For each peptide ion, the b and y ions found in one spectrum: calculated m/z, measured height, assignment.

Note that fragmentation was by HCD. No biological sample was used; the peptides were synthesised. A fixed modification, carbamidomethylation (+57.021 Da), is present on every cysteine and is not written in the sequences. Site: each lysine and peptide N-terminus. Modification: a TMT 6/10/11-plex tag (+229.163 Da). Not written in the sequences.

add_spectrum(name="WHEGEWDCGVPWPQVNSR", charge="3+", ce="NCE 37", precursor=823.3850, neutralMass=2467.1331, mzs=[159.092, 175.119, 262.151, 277.158, 341.679, 350.690, 370.190, 376.194, 416.250, 434.711, 443.730, 475.262, 527.751, 553.308, 585.264, 603.321, 665.280, 682.351, 693.790, 700.374, 739.372, 868.415, 886.453, 983.506, 1054.494, 1139.596, 1169.521, 1386.573], intensities=[22, 10, 2, 3, 4, 11, 8, 5, 11, 30, 2, 7, 11, 20, 47, 5, 12, 20, 26, 88, 7, 27, 10, 100, 3, 4, 7, 5], annotation=["Imm-W", "y1+", "y2+", "b2++", "b3++", "y6++", "b4++", "y3+", "b1+", "b5++", "y7++", "y4+", "b6++", "b2+", "b7++", "y5+", "b8++", "b3+", "b9++", "y6+", "b4+", "b5+", "y7+", "y8+", "b6+", "y10+", "b7+", "b9+"])

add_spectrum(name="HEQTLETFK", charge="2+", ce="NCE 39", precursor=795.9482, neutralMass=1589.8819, mzs=[367.229, 376.276, 496.272, 523.344, 624.330, 624.392, 725.378, 753.434, 838.462, 866.518, 967.505, 1068.552, 1095.625, 1224.667], intensities=[100, 79, 99, 48, 27, 41, 45, 43, 24, 34, 56, 15, 24, 23], annotation=["b1+", "y1+", "b2+", "y2+", "b3+", "y3+", "b4+", "y4+", "b5+", "y5+", "b6+", "b7+", "y7+", "y8+"])

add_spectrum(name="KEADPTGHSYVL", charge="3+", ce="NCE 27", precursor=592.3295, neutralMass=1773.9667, mzs=[132.102, 231.170, 394.234, 451.771, 550.821, 579.332, 647.861, 691.377, 772.909, 873.446], intensities=[4, 14, 4, 100, 7, 21, 50, 39, 18, 14], annotation=["y1+", "y2+", "y3+", "b4++", "b6++", "b7++", "b8++", "b9++", "b10++", "y8+"])